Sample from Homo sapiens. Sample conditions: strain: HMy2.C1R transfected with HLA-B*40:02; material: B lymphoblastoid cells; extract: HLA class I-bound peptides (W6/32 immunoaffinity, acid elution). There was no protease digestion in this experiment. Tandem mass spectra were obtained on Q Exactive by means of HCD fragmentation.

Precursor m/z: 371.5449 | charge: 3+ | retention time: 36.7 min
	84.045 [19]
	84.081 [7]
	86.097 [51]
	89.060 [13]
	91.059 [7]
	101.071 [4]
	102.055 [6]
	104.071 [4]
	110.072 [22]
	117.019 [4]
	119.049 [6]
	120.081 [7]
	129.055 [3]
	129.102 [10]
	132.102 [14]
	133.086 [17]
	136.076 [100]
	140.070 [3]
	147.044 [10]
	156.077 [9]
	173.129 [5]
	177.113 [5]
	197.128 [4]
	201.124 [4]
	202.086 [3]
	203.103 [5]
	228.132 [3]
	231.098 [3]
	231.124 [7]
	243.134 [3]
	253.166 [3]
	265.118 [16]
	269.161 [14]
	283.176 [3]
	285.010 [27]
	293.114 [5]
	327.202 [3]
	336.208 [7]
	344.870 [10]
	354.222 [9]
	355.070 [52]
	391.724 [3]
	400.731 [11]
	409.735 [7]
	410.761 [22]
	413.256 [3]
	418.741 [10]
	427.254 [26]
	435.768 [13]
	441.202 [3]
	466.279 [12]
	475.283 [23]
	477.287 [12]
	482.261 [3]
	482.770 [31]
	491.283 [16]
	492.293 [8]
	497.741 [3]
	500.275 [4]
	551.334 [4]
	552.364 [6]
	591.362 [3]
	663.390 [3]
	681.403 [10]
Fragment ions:
y1 +L 132.102
y2 +H 269.161
y5 +PGK 551.334
y6 2+ +R 354.222
y7 2+ +I 410.761
y8 2+ +E 475.283
b2 +YE 293.114
y8-H2O 2+ 466.279
b8-H2O 2+ 482.261
a2 265.118
int(PGK) 283.176
immonium E-H2O 84.045
immonium K-NH3 84.081
immonium L/I 86.097
immonium E 102.055
immonium H 110.072
immonium Y 136.076
ID: YEIRPGKHL
Confidence: 0.99
Calculated monoisotopic mass: 1111.6138 Da
Precursor mass error: -0.9 ppm
Share of listed intensity explained: 44%
Protein: Heterogeneous nuclear ribonucleoprotein R (HNRNPR, O43390)
Position in protein: 229-237
Taxon: Homo sapiens
Measured neutral mass: 1111.613 Da
Stretches of unproven order: P5-K7